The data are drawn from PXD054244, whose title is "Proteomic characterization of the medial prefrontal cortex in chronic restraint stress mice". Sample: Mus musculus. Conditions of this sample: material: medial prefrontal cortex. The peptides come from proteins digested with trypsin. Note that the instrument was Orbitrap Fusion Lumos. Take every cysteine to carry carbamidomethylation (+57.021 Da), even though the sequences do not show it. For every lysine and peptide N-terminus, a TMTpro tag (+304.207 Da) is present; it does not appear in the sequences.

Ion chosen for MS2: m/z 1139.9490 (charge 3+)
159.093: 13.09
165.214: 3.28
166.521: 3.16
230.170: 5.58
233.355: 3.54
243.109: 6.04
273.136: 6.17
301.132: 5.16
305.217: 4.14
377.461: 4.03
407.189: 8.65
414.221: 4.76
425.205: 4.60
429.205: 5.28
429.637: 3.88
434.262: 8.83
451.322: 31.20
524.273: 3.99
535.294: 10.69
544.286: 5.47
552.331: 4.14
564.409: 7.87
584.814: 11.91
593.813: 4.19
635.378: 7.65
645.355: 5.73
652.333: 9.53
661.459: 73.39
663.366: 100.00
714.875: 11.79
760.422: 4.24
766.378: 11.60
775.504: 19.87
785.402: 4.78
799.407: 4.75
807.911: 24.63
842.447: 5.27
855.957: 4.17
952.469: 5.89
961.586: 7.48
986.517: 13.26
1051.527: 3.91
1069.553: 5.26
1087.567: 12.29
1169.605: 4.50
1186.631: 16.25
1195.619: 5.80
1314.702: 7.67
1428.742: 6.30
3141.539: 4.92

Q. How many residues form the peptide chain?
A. It has 24 residues.

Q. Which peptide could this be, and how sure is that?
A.
#1 ETQPPETVQNWIELLSGETWNPLK - confident, 99%

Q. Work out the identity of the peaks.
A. 451.322 [y1], 564.409 [y2], 661.459 [y3], 775.504 [y4], 961.586 [y5], 434.262 [b1], 663.366 [b3], 760.422 [b4], 986.517 [b6], 1087.567 [b7], 1186.631 [b8], 1314.702 [b9], 1428.742 [b10], 645.355 [b3-H2O], 1069.553 [b7-H2O], 1169.605 [b8-NH3], 635.378 [a3], 243.109 [int(QN)], 273.136 [int(NW-CO)], 301.132 [int(NW)], 425.205 [int(PPET)], 524.273 [int(PPETV)], 652.333 [int(PPETVQ)], 159.093 [imm W], 305.217 [intact tag]

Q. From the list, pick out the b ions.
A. b1, b3, b4, b6, b7, b8, b9 and b10.